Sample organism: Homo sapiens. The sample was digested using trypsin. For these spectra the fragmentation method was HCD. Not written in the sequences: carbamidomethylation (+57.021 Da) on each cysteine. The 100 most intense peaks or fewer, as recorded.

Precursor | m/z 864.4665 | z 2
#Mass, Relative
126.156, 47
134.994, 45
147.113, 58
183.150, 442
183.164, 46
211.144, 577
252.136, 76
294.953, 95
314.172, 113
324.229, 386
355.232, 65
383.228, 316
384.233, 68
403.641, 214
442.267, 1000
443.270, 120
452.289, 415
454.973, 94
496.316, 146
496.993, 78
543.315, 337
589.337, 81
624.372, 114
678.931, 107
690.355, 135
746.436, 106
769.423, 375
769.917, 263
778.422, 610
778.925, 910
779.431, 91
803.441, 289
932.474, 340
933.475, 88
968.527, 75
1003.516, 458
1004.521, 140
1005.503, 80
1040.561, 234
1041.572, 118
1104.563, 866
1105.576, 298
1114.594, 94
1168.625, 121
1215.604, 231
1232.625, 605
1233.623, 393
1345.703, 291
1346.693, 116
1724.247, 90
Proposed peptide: ATPLLQTAEIM(+15.99)TPPTK
Confidence: confident
Calculated mass: 1726.9175 Da | Explained intensity: 87% | Bond coverage: 11 of 15 | Order taken from the database: A1-T2, P3-L4, P13-T15
What each peak is: y(1) = 147.113, internal PL-CO = 183.150, internal PL = 211.144, b(3)-H2O = 252.136, internal AEI = 314.172, internal PLL = 324.229, a(4) = 355.232, b(4) = 383.228, b(4) M+1 = 384.233, y(4) = 442.267, y(4) M+1 = 443.270, internal PLLQ = 452.289, b(5) = 496.316, y(5) = 543.315, b(6) = 624.372, y(6) = 690.355, y(14)-H2O++ = 769.423, y(14)++ = 778.422, y(14)++ M+1 = 778.925, y(14)++ M+2 = 779.431, y(7) = 803.441, y(8) = 932.474, y(8) M+1 = 933.475, y(9) = 1003.516, y(9) M+1 = 1004.521, y(10)-CH4SO = 1040.561, y(10)-CH4SO M+1 = 1041.572, y(10) = 1104.563, y(10) M+1 = 1105.576, y(11)-CH4SO = 1168.625, y(11)-NH3 = 1215.604, y(11) = 1232.625, y(11) M+1 = 1233.623, y(12) = 1345.703